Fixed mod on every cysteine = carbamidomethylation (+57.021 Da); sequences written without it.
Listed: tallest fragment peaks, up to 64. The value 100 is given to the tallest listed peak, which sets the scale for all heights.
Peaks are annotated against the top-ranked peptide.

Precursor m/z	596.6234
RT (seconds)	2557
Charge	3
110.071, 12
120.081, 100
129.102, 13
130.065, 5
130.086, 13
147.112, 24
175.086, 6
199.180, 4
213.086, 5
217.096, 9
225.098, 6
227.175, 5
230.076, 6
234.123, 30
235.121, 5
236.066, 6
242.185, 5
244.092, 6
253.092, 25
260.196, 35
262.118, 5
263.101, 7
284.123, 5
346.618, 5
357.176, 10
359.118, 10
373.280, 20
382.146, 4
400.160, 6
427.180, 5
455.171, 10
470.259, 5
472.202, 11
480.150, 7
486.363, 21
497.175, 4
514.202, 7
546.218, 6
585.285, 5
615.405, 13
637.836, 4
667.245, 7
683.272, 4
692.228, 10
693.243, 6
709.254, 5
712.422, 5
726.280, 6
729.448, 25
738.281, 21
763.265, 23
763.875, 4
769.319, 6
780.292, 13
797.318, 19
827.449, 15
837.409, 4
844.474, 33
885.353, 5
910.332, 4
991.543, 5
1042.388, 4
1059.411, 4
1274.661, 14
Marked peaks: 147.112 -> y1; 260.196 -> y2; 373.280 -> y3; 486.363 -> y4; 615.405 -> y5; 729.448 -> y6; 844.474 -> y7; 991.543 -> y8; 1274.661 -> y11; 637.836 -> y11^2; 763.875 -> y13^2; 837.409 -> y14^2; 262.118 -> b2; 514.202 -> b4; 726.280 -> b6; 797.318 -> b7; 1059.411 -> b9; 129.102 -> y1-H2O; 130.086 -> y1-NH3; 242.185 -> y2-H2O; 712.422 -> y6-NH3; 827.449 -> y7-NH3; 497.175 -> b4-NH3; 709.254 -> b6-NH3; 780.292 -> b7-NH3; 1042.388 -> b9-NH3; 234.123 -> a2; 769.319 -> a7; 199.180 -> int LI-CO; 213.086 -> int PD; 225.098 -> int DH-CO; 227.175 -> int LI; 230.076 -> int DN; 244.092 -> int NE; 253.092 -> int DH; 263.101 -> int FD; 284.123 -> int PDA; 357.176 -> int NEL; 359.118 -> int DNE; 400.160 -> int FDH; 470.259 -> int NELI; 472.202 -> int DNEL; 546.218 -> int PDAFD; 110.071 -> imm H; 120.081 -> imm F
Sequences that fit:
- NFDHPDAFDNELILK - near certain
Mods: none | Calculated mass: 1786.8526 Da | Intensity explained: 80% | Protein: Uridine-cytidine kinase 2 (UCK2, Q9BZX2) | Species: Homo sapiens | Precursor neutral mass: 1786.848 Da

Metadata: Source species: Homo sapiens. Fragmentation = HCD.